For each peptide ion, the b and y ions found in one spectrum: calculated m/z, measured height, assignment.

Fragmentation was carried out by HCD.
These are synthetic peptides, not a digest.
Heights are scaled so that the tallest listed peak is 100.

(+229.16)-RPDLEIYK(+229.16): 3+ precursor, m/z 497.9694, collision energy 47
193.639=6 = b_1 2+
242.166=2 = b_2 2+
299.679=100 = b_3 2+
356.221=6 = b_4 2+
376.276=28 = y_1
386.271=9 = b_1
420.742=22 = b_5 2+
477.285=2 = b_6 2+
483.324=2 = b_2
539.339=23 = y_2
598.351=10 = b_3
652.423=4 = y_3
711.435=2 = b_4
781.466=2 = y_4
840.478=7 = b_5

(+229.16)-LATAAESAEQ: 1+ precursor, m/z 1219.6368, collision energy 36
147.076=5 = y_1
276.119=2 = y_2
343.254=92 = b_1
414.291=95 = b_2
515.339=100 = b_3
586.376=93 = b_4
657.413=64 = b_5
786.456=55 = b_6
873.488=32 = b_7
944.525=10 = b_8
1073.568=8 = b_9

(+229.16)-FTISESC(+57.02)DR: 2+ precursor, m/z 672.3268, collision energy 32
175.119=100 = y_1
290.146=4 = y_2
377.239=41 = b_1
478.286=28 = b_2
537.209=46 = y_4
591.370=28 = b_3
666.251=5 = y_5
678.402=19 = b_4
753.283=25 = y_6
807.445=46 = b_5
866.367=23 = y_7
894.477=23 = b_6
967.415=55 = y_8
1054.508=7 = b_7
1169.535=61 = b_8

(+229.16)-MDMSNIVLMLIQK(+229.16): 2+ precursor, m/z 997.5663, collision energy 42
361.211=16 = b_1
376.276=46 = y_1
476.238=85 = b_2
504.334=32 = y_2
607.278=21 = b_3
617.418=20 = y_3
694.310=22 = b_4
730.502=14 = y_4
808.353=100 = b_5
861.543=12 = y_5
921.437=67 = b_6
974.627=10 = y_6
1020.506=53 = b_7
1073.695=6 = y_7
1133.590=34 = b_8
1186.779=2 = y_8
1264.630=11 = b_9
1377.714=3 = b_10

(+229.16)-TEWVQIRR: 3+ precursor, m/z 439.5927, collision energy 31
175.119=72 = y_1
222.656=5 = y_3 2+
286.685=12 = y_4 2+
331.218=16 = b_1
336.219=9 = y_5 2+
429.259=53 = y_6 2+
444.304=12 = y_3
460.260=100 = b_2
493.780=9 = y_7 2+
571.830=40 = b_7 2+
646.340=95 = b_3
671.431=5 = y_5
745.408=26 = b_4
873.467=12 = b_5
986.551=5 = y_7